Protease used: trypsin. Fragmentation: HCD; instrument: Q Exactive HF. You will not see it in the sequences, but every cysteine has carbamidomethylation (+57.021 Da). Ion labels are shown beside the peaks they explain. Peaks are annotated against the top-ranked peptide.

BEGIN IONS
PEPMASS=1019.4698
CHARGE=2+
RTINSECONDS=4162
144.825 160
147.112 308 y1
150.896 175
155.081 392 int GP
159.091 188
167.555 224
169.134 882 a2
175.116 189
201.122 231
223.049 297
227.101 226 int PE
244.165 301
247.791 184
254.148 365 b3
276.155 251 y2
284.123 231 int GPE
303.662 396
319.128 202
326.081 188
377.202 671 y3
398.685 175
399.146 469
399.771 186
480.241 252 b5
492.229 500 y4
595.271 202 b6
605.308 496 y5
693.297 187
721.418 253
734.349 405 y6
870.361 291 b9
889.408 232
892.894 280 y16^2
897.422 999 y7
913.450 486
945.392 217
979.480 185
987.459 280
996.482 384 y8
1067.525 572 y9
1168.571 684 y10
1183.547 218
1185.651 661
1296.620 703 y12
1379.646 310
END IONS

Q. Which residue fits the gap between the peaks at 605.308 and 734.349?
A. Difference 129.041, in line with glutamate (E) (residue mass 129.043).

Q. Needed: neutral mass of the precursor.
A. From (m/z − 1.00728) × 2 we get 2036.925 Da.

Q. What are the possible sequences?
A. PVGPEDM(+15.99)GATAVYELDTEK
Reliability: confident

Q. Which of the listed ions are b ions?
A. b3, b5, b6 and b9.

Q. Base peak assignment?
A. That peak, m/z 897.422, is y7: the last 7 residues (YELDTEK), charge 1+.